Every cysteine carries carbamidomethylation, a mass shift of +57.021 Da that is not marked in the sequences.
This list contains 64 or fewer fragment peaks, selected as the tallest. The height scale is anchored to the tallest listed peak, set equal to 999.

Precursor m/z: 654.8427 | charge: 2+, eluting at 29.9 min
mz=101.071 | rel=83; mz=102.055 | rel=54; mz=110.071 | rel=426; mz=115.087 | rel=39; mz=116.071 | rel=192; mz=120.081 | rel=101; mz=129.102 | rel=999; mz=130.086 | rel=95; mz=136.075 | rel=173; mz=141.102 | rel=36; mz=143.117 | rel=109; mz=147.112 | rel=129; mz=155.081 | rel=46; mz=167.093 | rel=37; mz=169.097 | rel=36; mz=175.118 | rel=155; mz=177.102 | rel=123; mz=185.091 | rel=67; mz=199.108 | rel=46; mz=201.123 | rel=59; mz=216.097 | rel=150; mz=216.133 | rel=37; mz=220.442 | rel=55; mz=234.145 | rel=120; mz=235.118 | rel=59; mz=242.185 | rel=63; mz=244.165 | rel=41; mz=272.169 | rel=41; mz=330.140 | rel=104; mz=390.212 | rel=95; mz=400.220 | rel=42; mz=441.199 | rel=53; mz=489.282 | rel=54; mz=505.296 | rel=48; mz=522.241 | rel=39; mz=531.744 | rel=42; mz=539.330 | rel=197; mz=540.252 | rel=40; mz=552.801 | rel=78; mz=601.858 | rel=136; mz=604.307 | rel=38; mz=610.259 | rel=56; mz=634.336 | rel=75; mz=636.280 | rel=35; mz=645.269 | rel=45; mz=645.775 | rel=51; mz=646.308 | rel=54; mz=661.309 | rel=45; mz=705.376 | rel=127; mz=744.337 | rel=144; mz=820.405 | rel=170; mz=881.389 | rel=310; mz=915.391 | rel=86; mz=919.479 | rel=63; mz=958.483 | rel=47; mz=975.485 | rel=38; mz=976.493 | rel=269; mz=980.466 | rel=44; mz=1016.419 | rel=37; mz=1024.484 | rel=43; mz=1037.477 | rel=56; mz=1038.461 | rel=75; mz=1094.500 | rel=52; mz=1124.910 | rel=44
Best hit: GFKGVDAQ[Deamidated]GTLSK (99%)
Explained intensity: 42%
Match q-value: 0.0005
Protein: Myelin basic protein (MBP, P02686)
Location: 274-286
What each peak is:
120.081,Imm-F
129.102,y1-H2O
130.086,y1-NH3
147.112,y1
177.102,a2
216.133,y2-H2O
234.145,y2
390.212,b4
400.220,int(KGVD)
489.282,b5
505.296,y5
552.801,y11^2
604.307,b6
634.336,y6
705.376,y7
820.405,y8
919.479,y9
958.483,y10-H2O
976.493,y10

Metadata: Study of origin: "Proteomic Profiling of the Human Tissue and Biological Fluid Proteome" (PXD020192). Sample: Homo sapiens. The digest was prepared with trypsin. Acquisition details: instrument Q Exactive HF, fragmentation HCD.